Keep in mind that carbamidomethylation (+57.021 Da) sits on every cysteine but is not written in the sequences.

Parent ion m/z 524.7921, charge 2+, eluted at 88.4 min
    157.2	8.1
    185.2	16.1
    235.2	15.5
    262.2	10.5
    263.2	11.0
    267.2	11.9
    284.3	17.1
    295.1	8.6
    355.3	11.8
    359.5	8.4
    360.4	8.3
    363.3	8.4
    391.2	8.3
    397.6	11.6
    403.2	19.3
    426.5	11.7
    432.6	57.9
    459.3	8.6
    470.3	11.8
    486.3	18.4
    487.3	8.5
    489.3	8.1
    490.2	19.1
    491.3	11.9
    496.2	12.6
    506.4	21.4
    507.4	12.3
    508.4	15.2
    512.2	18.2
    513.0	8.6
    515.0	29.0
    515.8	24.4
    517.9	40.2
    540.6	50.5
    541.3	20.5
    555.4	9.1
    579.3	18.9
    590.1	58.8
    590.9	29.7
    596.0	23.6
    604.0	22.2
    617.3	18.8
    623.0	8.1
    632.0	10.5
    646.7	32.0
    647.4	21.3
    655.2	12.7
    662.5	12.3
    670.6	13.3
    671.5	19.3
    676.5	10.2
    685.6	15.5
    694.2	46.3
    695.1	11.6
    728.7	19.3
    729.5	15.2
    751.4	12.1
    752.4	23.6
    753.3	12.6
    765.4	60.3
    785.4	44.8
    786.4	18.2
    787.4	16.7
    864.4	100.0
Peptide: AIVADFGLSR (99%)
Mods: none
Formula: C47H77N13O14
Theoretical neutral mass: 1047.5713 Da
Share of listed intensity explained: 31%
Backbone bonds with an ion: 7 of 9
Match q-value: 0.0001
Interpreted peaks:
- a2, 157.2
- b2, 185.2
- y2, 262.2
- b3, 284.3
- b4, 355.3
- y8²⁺, 432.6
- b5, 470.3
- y9²⁺, 489.3
- y5, 579.3
- b6, 617.3
- y6, 694.2
- y6 M+1, 695.1
- y7, 765.4
- y8, 864.4

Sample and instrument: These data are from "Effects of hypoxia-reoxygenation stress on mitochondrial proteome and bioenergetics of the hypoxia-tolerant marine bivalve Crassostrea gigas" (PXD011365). In terms of species, the sample is from Magallana gigas. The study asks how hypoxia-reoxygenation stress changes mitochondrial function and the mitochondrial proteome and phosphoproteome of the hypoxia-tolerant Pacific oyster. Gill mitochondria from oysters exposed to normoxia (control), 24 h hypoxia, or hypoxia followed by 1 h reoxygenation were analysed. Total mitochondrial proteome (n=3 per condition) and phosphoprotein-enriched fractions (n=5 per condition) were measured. Sample conditions: material: gill mitochondria; extract: phosphoprotein-enriched mitochondrial proteins. Protein digestion was performed with trypsin. Acquired with CID fragmentation. Fragment masses are of low resolution, good to about 0.5 m/z.